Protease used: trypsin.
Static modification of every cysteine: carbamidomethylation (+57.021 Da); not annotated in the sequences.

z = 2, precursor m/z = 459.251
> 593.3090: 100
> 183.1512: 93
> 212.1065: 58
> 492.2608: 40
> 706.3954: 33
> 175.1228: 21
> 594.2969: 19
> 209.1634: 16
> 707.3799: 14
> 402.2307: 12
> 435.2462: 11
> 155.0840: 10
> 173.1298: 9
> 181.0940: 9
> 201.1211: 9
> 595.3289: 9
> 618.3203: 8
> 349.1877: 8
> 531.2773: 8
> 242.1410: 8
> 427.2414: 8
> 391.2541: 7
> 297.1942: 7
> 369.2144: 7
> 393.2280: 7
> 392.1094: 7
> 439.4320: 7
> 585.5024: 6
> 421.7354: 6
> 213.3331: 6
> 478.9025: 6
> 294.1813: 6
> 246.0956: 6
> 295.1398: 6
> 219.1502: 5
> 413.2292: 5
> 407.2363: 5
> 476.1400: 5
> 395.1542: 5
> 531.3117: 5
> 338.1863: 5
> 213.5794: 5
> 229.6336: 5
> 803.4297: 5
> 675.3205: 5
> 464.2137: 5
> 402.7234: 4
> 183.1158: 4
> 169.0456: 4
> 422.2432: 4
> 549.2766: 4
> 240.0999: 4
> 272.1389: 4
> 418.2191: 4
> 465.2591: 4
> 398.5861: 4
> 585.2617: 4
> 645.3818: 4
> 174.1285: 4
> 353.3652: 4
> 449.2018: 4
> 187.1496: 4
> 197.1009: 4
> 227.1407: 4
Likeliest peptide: GGPLTGPYR
Reliability: 99%
Elemental formula: C41H64N12O12 | Cleavages seen: 7 of 8 | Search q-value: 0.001
Fragment ions:
175.1228 y1
212.1065 b3
338.1863 y2
369.2144 int GPLT
393.2280 y7-H2O 2+
402.2307 y7 2+
418.2191 y3-NH3
421.7354 y8-H2O 2+
435.2462 y3
492.2608 y4
593.3090 y5
706.3954 y6